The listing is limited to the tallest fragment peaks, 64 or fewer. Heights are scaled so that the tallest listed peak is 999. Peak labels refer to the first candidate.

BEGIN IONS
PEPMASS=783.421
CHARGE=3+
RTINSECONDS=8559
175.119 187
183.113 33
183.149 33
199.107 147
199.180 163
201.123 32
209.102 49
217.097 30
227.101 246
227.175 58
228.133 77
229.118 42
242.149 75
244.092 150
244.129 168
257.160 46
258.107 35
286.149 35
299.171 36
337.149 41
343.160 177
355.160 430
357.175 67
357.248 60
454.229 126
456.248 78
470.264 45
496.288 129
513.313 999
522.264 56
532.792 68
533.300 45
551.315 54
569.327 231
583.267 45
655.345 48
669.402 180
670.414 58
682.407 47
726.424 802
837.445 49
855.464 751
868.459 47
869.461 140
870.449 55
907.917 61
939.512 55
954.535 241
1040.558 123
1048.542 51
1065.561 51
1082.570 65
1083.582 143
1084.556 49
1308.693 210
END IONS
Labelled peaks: 175.119: y1, 513.313: y4, 257.160: y4(2+), 669.402: y6, 726.424: y7, 855.464: y8, 954.535: y9, 1308.693: y12, 227.175: b2, 470.264: b4, 569.327: b5, 682.407: b6, 939.512: b9, 1040.558: b10, 286.149: y2-17, 496.288: y4-17, 1065.561: y10-17, 532.792: y10-18(2+), 551.315: b5-18, 199.180: a2, 199.107: internal TP, 201.123: internal ID-28, 227.101: internal PE, 228.133: internal QV, 229.118: internal ID, 242.149: internal IQ, 244.092: internal DQ, 258.107: internal EQ, 337.149: internal PEQ-18, 343.160: internal DQV, 355.160: internal PEQ, 357.175: internal IDQ, 454.229: internal PEQV, 583.267: internal PEQVE
Matches:
- LIDQVLGEATPEQVEGGVPIQR, probability 99%
Modifications: none; Chemical formula: C102H170N28O35; Calculated mass: 2347.2383 Da; Explained intensity: 82%; Cleavages seen: 12 of 21; From protein: PIN domain-containing protein (PA3919, Q9HX94); Protein's organism: Pseudomonas aeruginosa; Neutral mass: 2347.241 Da; Residues the ladder does not order: D3-Q4, G7-A9, P11-Q13, G17-V18, P19-Q21

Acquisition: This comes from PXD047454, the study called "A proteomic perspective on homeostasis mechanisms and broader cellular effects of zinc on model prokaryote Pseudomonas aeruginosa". Sample source (organism): Pseudomonas aeruginosa PAO1. The sample: material: cells; medium: M9 minimal medium; time: 16 h (mid-log phase). Enzyme: trypsin. Tandem mass spectra were obtained on Q Exactive.